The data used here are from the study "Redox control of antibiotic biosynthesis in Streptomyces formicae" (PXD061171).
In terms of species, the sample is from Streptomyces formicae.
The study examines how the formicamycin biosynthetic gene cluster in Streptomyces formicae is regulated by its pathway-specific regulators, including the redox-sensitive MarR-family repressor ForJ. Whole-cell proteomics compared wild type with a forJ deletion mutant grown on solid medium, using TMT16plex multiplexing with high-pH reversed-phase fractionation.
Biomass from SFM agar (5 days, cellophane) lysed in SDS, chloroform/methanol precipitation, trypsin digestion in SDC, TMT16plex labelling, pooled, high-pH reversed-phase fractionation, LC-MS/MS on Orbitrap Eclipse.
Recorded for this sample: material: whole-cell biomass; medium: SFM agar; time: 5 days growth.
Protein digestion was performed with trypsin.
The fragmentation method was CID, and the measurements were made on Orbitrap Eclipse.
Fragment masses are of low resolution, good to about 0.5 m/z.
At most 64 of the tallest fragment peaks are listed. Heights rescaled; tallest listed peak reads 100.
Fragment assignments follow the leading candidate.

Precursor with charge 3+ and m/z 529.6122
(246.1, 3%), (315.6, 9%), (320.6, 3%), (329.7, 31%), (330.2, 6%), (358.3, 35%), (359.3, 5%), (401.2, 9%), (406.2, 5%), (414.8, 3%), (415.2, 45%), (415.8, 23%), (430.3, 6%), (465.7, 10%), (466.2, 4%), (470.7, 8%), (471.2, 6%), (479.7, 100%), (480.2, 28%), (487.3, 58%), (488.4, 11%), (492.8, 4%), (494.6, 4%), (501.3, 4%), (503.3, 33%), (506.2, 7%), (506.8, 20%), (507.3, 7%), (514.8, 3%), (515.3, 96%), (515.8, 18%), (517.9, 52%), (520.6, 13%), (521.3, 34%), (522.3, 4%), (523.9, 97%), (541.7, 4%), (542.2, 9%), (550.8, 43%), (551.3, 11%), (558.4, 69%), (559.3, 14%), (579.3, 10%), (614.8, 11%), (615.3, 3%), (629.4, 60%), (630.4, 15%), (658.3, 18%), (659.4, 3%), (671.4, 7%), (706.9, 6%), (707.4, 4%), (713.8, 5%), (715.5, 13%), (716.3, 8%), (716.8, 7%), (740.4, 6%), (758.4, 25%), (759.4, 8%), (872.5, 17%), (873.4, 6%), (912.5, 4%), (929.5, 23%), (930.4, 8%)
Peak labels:
m/z 246.1: y2 +AR
m/z 430.3: y4 +AL
m/z 487.3: y5 +G
m/z 558.4: y6 +A
m/z 629.4: y7 +A
m/z 315.6: y7++
m/z 758.4: y8 +E
m/z 872.5: y9 +N
m/z 929.5: y10 +G
m/z 465.7: y10++
m/z 406.2: b1 +[TMTpro]-T
m/z 521.3: b2 +D
m/z 658.3: b3 +H
m/z 329.7: b3++
m/z 715.5: b4 +G
m/z 358.3: b4++
m/z 415.2: b5++ +N
m/z 479.7: b6++ +E
m/z 515.3: b7++ +A
m/z 550.8: b8++ +A
m/z 579.3: b9++ +G
m/z 614.8: b10++ +A
m/z 671.4: b11++ +L
m/z 706.9: b12++ +A
m/z 912.5: y10-NH3
m/z 503.3: b2-H2O
m/z 523.9: precursor-H2O+++
m/z 488.4: y5 M+1
m/z 522.3: b2 M+1
m/z 559.3: y6 M+1
m/z 659.4: b3 M+1
m/z 716.3: b4 M+1
m/z 759.4: y8 M+1
m/z 873.4: y9 M+1
m/z 930.4: y10 M+1
Rank 1: [TMTpro]-TDHGNEAAGALAR
Probability: 99%
Modifications: a TMTpro tag on the N-terminus; Chemical formula: C59[13C]7H108N20[15N]2O23; Calculated mass: 1585.8133 Da; Intensity explained: 76%; Backbone bonds with an ion: 12 of 12; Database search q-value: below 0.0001; Protein: Transcriptional regulator, AraC family (KY5_2932, A0A291Q826); Residues: 193-205; Organism: Streptomyces formicae; Observed mass: 1585.815 Da; Stretches of unproven order: none